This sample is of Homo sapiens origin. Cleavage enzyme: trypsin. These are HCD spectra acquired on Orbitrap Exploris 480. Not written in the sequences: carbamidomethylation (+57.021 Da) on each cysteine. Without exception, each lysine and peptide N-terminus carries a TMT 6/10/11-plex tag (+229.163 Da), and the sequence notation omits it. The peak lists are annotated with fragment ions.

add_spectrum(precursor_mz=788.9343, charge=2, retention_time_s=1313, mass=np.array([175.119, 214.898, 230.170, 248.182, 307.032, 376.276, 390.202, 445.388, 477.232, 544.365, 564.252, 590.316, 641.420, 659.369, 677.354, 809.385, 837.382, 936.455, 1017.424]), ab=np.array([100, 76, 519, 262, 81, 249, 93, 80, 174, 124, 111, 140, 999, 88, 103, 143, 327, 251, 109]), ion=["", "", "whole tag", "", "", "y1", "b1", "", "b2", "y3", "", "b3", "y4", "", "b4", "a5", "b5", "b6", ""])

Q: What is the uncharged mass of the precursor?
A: The m/z less the proton mass (1.00728), all multiplied by 2, is 1575.854 Da.

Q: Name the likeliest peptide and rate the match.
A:
1. CSISCVPPAK - 99%